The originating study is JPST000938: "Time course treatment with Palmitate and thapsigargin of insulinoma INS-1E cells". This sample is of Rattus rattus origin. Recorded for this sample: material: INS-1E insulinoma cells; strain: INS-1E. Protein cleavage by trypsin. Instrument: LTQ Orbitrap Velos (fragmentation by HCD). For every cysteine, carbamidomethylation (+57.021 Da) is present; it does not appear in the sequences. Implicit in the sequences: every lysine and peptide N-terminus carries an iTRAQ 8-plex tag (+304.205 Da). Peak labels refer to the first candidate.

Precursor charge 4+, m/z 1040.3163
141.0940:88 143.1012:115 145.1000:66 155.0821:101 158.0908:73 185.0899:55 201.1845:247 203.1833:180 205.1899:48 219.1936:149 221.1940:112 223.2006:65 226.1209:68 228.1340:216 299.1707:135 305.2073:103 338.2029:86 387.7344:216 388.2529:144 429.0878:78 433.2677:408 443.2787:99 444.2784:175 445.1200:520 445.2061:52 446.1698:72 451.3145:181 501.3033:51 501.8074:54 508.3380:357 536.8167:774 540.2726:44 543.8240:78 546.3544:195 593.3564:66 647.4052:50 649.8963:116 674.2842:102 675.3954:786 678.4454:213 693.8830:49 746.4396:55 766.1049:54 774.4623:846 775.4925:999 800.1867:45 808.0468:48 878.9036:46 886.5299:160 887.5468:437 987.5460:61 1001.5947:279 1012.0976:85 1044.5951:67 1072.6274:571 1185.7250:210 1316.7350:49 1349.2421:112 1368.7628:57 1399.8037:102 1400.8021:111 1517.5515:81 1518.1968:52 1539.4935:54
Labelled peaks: y1 at 451.3145, y2 at 508.3380, y4 at 678.4454, y5 at 775.4925, y5²⁺ at 388.2529, y7²⁺ at 501.8074, b1 at 433.2677, b2 at 546.3544, b3 at 675.3954, b4 at 774.4623, b5 at 887.5468, b6 at 1001.5947, b7 at 1072.6274, b8 at 1185.7250, b10 at 1399.8037, y6-NH3 at 886.5299, y8-NH3²⁺ at 536.8167, y12-NH3 at 1368.7628, a3 at 647.4052, internal-PG at 155.0821, internal-PS at 185.0899, internal-QP at 226.1209, internal-IN at 228.1340, internal-INA at 299.1707, internal-PSM[+15.9949]N at 446.1698, internal-PAGSVQ at 540.2726, internal-PSM[+15.9949]NLD at 674.2842, intact tag at 305.2073, b10+i at 1400.8021
Best hit: QLEVINAIVDPSM[+15.9949]NLDLLM[+15.9949]GNRAPAGSVQPGLGK
Reliability: highly likely
Calculated mass: 4157.2438 Da
Explained intensity: 69%
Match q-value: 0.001
Measured neutral mass: 4157.236 Da
Order not shown by the fragments: V9-D10, P11-S27, V28-Q29, G31-L32